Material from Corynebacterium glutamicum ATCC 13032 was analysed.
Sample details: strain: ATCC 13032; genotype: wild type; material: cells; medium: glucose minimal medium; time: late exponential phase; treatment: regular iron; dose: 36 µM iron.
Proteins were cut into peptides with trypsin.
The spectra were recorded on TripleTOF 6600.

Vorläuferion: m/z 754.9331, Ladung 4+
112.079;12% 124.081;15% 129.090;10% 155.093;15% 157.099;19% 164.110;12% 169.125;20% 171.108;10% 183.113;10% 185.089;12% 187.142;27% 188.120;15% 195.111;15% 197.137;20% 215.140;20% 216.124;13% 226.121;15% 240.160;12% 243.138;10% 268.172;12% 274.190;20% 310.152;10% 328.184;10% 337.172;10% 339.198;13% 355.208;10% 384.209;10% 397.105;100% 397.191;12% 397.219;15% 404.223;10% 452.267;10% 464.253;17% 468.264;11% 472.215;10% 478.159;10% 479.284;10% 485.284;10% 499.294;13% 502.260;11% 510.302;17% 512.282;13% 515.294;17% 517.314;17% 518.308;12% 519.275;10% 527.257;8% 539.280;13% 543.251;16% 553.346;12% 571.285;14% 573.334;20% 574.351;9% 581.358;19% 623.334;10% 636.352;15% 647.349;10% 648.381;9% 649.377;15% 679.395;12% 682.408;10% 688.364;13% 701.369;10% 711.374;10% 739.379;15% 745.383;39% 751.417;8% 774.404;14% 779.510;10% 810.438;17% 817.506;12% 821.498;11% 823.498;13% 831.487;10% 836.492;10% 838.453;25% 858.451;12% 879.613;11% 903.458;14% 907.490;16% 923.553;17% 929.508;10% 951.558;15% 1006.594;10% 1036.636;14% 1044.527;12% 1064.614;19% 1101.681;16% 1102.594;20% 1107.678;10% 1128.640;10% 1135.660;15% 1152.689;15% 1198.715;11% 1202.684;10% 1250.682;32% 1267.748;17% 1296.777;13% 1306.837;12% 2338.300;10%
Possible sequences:
* TIPKELLPVVDTPGIELVAKEAADLGATR (fairly confident, 90%)
Formula: C135H230N34O43; Calculated mass: 3015.6856 Da; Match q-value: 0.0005; Protein match: UTP--glucose-1-phosphate uridylyltransferase (Cgl0367, Q8NTE0); Observed mass: 3015.703 Da
Ions assigned: 1250.682 = b24++; 187.142 = a2; 1102.594 = y11; 215.140 = b2; 517.314 = y5; 774.404 = y8; 903.458 = y9; 499.294 = y5-H2O; 404.223 = y4; 682.408 = b6